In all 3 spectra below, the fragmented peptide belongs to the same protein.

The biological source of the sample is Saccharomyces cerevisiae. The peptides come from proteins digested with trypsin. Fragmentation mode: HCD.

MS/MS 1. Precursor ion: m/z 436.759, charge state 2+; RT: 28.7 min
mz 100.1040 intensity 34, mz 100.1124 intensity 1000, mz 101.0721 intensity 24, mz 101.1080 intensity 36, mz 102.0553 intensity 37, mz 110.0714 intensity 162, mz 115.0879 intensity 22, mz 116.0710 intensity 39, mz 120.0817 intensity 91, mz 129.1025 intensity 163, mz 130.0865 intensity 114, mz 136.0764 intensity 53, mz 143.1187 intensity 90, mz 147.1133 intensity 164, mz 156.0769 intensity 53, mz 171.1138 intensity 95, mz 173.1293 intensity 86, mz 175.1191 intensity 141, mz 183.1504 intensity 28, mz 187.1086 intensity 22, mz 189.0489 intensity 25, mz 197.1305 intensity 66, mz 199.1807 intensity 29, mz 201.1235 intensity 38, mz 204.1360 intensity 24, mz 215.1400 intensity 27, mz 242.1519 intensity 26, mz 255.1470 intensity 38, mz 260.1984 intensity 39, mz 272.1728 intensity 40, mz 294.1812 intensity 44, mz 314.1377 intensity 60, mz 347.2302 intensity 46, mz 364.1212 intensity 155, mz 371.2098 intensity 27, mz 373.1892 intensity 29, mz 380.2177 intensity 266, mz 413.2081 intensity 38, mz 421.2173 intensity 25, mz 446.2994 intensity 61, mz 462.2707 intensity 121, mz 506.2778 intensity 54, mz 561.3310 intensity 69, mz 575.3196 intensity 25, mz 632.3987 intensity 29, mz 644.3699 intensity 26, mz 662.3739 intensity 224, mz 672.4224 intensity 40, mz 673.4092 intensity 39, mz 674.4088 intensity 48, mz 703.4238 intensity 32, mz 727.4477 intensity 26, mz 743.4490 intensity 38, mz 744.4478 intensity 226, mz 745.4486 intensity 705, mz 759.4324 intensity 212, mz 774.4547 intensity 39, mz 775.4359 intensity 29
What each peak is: 147.1133 y1 +K; 260.1984 y2 +L; 347.2302 y3 +S; 446.2994 y4 +V; 561.3310 y5 +D; 662.3739 y6 +T; 759.4324 y7 +P; 380.2177 y7²⁺; 129.1025 y1-H2O; 130.0865 y1-NH3; 215.1400 y4-NH3²⁺; 644.3699 y6-H2O; 371.2098 y7-H2O²⁺; 294.1812 b3-H2O; 183.1504 a2; 314.1377 internal PTD; 413.2081 internal PTDV; 101.1080 imm(K)
Likeliest peptide: LPTDVSLK [confident]

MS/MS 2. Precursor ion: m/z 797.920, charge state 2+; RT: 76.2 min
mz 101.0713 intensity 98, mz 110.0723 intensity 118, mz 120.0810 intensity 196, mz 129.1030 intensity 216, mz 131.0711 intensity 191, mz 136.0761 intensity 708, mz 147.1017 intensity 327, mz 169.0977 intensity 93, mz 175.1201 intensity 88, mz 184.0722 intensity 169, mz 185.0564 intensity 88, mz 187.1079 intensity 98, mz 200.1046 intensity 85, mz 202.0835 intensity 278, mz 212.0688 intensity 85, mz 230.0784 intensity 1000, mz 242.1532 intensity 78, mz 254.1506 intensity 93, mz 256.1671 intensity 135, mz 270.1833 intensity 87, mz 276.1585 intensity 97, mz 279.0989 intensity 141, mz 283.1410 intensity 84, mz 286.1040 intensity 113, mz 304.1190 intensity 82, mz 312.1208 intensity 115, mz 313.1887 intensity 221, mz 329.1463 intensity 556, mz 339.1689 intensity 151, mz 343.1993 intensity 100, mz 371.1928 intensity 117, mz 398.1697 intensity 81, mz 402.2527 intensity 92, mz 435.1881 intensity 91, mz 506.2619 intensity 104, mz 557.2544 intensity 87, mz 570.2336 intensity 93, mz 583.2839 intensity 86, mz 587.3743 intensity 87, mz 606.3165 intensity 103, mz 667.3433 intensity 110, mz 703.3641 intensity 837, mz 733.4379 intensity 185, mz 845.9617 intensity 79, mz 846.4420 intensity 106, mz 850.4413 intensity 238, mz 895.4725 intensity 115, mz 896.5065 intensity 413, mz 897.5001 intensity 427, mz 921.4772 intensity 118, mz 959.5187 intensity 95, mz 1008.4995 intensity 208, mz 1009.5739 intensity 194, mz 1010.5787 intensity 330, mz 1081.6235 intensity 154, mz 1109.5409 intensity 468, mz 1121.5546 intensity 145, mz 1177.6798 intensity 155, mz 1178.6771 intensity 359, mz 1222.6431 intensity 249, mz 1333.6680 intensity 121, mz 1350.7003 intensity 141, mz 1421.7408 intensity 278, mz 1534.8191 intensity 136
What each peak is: 175.1201 y1 +R; 402.2527 y3 +LN; 733.4379 y6 +FAL; 896.5065 y7 +Y; 1009.5739 y8 +L; 1177.6798 y10 +PA; 304.1190 b3 +TSD; 286.1040 b3-H2O; 120.0810 imm(F); 136.0761 imm(Y)
Likeliest peptide: TSDNPALYFALLNR [confident]

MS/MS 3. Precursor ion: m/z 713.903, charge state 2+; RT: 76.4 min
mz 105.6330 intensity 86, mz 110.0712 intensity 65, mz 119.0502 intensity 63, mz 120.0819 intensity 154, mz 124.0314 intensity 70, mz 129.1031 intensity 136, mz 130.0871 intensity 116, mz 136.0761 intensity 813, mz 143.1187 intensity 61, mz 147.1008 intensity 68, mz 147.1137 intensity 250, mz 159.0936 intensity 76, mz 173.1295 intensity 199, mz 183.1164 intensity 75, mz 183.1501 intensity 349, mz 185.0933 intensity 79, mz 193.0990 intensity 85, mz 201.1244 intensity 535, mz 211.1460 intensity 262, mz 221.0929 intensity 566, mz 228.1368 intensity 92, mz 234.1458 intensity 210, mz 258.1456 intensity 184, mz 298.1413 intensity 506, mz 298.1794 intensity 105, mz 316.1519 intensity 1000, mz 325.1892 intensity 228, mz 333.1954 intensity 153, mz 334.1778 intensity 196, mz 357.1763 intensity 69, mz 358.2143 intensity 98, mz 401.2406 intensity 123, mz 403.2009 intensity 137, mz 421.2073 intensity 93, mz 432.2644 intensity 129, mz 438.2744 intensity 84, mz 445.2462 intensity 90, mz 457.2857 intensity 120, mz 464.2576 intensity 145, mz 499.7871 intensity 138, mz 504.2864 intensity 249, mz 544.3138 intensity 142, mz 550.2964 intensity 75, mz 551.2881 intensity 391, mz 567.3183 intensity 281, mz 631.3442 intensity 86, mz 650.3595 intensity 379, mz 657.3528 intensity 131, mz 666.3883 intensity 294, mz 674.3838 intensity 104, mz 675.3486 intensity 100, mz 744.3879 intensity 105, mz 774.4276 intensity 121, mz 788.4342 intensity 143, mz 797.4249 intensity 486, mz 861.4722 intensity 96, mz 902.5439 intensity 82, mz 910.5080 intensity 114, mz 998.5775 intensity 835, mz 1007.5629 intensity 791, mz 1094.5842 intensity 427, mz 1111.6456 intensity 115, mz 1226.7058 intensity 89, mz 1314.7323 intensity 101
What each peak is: 147.1137 y1 +K; 333.1954 y2 +W; 432.2644 y3 +V; 674.3838 y5 +LE; 788.4342 y6 +N; 998.5775 y8 +PL; 499.7871 y8²⁺; 1111.6456 y9 +L; 657.3528 y11²⁺ +SD; 201.1244 b2 +LS; 316.1519 b3 +D; 129.1031 y1-H2O; 130.0871 y1-NH3; 183.1164 b2-H2O; 298.1413 b3-H2O; 173.1295 a2; 325.1892 internal PLN; 357.1763 internal NLE; 438.2744 internal LPLN; 567.3183 internal PLNLE; 666.3883 internal PLNLEV; 159.0936 imm(W)
Likeliest peptide: LSDLPLNLEVWK [confident]

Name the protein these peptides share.
Protein MNE1 (MNE1, P24720).

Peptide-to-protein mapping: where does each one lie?
TSDNPALYFALLNR (88-101), LPTDVSLK (338-345), LSDLPLNLEVWK (372-383).

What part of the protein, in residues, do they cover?
They account for 34 of the protein's 663 residues (5%).